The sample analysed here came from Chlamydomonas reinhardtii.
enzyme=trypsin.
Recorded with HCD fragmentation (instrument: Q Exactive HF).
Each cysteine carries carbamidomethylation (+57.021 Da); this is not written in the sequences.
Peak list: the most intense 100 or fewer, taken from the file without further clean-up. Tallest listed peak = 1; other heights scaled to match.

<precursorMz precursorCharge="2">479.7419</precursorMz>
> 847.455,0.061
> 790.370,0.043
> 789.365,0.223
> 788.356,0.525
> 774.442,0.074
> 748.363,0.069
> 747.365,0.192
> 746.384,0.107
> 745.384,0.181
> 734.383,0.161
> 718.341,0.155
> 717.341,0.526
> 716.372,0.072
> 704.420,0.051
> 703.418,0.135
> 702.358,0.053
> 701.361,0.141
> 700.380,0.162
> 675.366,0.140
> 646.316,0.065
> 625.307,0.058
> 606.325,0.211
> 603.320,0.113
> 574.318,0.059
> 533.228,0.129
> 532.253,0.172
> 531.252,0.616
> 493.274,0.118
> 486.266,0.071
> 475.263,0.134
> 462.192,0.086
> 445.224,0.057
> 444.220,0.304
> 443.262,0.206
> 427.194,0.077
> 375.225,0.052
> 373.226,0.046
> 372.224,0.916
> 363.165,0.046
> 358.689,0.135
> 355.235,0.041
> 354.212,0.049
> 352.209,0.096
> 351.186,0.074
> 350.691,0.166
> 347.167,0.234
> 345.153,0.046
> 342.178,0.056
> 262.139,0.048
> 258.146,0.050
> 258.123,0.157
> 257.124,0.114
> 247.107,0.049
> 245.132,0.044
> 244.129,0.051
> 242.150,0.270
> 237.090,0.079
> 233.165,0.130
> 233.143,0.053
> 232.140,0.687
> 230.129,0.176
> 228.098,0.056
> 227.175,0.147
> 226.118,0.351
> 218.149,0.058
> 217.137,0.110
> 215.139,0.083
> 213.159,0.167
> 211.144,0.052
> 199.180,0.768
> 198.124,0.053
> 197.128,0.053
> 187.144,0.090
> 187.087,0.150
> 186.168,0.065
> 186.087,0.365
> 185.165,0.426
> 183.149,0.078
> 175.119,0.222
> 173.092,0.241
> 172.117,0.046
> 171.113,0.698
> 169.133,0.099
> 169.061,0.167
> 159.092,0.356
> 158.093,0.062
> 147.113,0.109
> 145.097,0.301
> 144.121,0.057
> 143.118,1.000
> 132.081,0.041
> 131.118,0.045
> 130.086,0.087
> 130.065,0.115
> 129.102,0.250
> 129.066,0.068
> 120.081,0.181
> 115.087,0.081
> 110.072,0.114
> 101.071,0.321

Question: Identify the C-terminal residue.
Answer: R, arginine.

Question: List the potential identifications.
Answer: AVAWSPDGR
Posterior probability: 0.90
Alternative assignments: GLAWSPDGR (0.05)
More than one sequence is compatible with the scan.

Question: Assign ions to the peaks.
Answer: 143.12 a2, 144.12 a2+i, 158.09 y1-NH3, 159.09 imm W, 171.11 b2, 172.12 b2+i, 175.12 y1, 232.14 y2, 233.14 y2+i, 242.15 b3, 257.12 y5-H2O(2+), 345.15 internal AWS, 347.17 y3, 427.19 y4-NH3, 444.22 y4, 445.22 y4+i, 531.25 y5, 532.25 y5+i

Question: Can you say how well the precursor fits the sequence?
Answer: theoretical_mz=479.7407; error=+2.5 ppm.